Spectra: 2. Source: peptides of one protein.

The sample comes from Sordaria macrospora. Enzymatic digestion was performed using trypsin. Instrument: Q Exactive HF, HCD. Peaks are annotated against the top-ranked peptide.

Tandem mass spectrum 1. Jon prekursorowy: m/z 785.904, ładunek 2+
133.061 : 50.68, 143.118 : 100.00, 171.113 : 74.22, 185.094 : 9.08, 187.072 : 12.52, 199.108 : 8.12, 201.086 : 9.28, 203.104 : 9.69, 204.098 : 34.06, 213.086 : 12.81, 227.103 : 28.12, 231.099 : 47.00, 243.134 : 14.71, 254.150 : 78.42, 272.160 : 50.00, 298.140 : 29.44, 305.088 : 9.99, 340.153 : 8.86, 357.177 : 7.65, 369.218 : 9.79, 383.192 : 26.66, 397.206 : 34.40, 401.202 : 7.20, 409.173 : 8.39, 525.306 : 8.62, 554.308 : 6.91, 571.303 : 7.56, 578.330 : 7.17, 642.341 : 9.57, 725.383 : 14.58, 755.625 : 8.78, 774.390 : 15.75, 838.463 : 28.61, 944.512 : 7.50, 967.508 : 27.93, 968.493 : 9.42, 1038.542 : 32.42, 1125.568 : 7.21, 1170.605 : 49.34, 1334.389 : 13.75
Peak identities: 133.06 is y1 +N, 204.10 is y2 +A, 774.39 is y7, 944.51 is y9 +AV, 1170.61 is y11 +PE, 171.11 is b2 +AV, 272.16 is b3 +T, 401.20 is b4 +E, 1125.57 is b11, 187.07 is y2-NH3, 254.15 is b3-H2O, 383.19 is b4-H2O, 143.12 is a2, 199.11 is internal-EP-CO, 201.09 is internal-EA, 203.10 is internal-TE-CO, 213.09 is internal-TE-H2O, 227.10 is internal-EP, 231.10 is internal-TE, 243.13 is internal-EL, 298.14 is internal-PEA, 397.21 is internal-PEAV, 525.31 is internal-PEAVK
Proposed peptide: AVTEPEAVKAELEAN - almost certain, 99%

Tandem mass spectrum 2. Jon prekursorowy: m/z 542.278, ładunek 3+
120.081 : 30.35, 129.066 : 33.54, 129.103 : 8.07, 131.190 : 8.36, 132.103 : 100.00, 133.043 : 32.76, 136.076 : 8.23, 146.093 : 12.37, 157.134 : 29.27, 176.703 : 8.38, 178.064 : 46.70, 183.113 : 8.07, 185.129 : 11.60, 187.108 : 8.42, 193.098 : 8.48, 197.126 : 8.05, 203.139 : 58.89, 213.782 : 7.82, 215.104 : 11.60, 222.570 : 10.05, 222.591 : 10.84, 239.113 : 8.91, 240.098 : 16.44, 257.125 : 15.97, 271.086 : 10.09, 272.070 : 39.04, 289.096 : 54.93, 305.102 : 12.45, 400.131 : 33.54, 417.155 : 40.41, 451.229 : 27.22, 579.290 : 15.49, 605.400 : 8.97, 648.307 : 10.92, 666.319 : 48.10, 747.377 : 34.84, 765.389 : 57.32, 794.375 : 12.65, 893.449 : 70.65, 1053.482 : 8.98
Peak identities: 132.10 is y1 +L, 203.14 is y2 +A, 215.10 is b2 +VD, 451.23 is b4 +VH, 579.29 is b5 +Q, 666.32 is b6 +S, 765.39 is b7 +V, 893.45 is b8 +Q, 1053.48 is b9 +C[+57.0215], 185.13 is y2-H2O, 648.31 is b6-H2O, 747.38 is b7-H2O, 187.11 is a2, 257.13 is internal-QQ, 289.10 is internal-QC[+57.0215], 417.16 is internal-QC[+57.0215]Q, 133.04 is Imm-C(cam)
Proposed peptide: VDVHQSVQC[+57.0215]QQLAL - almost certain, 99%

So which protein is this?
5-methyltetrahydropteroyltriglutamate--homocysteine S-methyltransferase (SMACR_05345, A0A8S8ZWH3).

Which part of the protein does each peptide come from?
AVTEPEAVKAELEAN (370-384), VDVHQSVQCQQLAL (576-589).

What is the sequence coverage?
Coverage by residue: 29 of 769 (4%).